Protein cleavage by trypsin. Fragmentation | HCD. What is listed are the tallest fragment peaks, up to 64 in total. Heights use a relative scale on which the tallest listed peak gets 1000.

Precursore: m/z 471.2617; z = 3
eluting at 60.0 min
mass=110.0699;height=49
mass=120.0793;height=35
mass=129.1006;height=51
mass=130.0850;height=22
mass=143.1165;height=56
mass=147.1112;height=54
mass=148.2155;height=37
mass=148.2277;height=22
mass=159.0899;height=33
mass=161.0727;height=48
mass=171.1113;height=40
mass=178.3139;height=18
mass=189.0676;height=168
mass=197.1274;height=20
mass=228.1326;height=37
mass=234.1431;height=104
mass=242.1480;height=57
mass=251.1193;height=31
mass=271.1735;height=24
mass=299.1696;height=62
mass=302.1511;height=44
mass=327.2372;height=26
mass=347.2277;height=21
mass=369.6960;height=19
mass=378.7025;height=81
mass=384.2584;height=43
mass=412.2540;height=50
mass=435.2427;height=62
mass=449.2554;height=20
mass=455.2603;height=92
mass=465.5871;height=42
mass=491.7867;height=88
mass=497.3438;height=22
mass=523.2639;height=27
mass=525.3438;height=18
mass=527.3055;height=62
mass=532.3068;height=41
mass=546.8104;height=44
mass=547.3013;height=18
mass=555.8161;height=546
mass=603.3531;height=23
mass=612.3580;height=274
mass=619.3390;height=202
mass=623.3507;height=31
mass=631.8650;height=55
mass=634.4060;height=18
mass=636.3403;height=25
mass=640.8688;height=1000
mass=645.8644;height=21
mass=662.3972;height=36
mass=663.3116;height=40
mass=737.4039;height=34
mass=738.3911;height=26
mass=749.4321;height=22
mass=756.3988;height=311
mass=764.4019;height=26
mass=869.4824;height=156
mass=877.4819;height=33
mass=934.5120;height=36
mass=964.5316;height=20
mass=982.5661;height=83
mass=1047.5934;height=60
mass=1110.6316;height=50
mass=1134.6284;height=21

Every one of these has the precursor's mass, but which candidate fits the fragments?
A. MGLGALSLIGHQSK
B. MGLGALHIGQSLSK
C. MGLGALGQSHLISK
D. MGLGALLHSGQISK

Option D, MGLGALLHSGQISK. Matched b and y ion counts: 13 for A, 15 for B, 14 for C and 18 for D.

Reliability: very high
Fragment annotation: 110.0699: imm. H; 129.1006: y(1)-H2O; 130.0850: y(1)-NH3; 143.1165: int GL-CO; 147.1112: y(1); 161.0727: a(2); 171.1113: int GL; 189.0676: b(2); 228.1326: int GLG; 234.1431: y(2); 242.1480: int QI; 299.1696: int GQI; 302.1511: b(3); 347.2277: y(3); 369.6960: y(7)-H2O++; 378.7025: y(7)++; 435.2427: y(8)++; 465.5871: parent-NH3+++; 491.7867: y(9)++; 527.3055: y(10)++; 532.3068: y(5); 546.8104: y(11)-H2O++; 547.3013: y(11)-NH3++; 555.8161: y(11)++; 603.3531: y(12)-H2O++; 612.3580: y(12)++; 619.3390: y(6); 631.8650: y(13)-H2O++; 640.8688: y(13)++; 738.3911: y(7)-H2O; 756.3988: y(7); 869.4824: y(8); 982.5661: y(9); 1110.6316: y(11)